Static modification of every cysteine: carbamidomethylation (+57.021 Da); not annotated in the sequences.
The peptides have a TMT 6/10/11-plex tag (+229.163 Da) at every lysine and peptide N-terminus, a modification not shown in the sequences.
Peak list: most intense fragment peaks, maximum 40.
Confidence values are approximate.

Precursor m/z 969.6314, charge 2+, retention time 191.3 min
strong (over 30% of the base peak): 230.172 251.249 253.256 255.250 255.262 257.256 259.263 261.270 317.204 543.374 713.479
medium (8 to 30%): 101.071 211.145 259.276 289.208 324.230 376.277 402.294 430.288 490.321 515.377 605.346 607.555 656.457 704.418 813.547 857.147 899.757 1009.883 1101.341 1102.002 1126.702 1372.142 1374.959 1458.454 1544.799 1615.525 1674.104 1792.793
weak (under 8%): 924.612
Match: SILLGVPLLVVDNK (high)
Mods: only the fixed ones
Chemical formula: C85[13C]8H162N18[15N]2O23
Precursor error: +7.8 ppm
Explained intensity: 40%
Bond coverage: 10 of 13
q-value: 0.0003
Source protein: Coatomer subunit alpha (MGAL_10B085042, A0A8B6EAM9)
Neutral mass: 1937.248 Da
Peaks accounted for: y1 +K 376.277 | y2 +N 490.321 | y3 +D 605.346 | y4 +V 704.418 | y8 1126.702 | b1 +S 317.204 | b2 +I 430.288 | b3 +L 543.374 | b4 +L 656.457 | b5 +G 713.479 | a1 289.208 | a2 402.294 | a3 515.377 | int PLL 324.230 | cleaved tag 230.172

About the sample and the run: The sample originates from Mytilus galloprovincialis. The sample: material: oocytes; multiplexed conditions: seawater control, DMSO 1.5 M, ethylene glycol 1.5 M, each cryoprotectant with flash freezing or monitored slow freezing; fraction: 8. Protein digestion was performed with trypsin. Instrument of acquisition: LTQ Orbitrap Elite.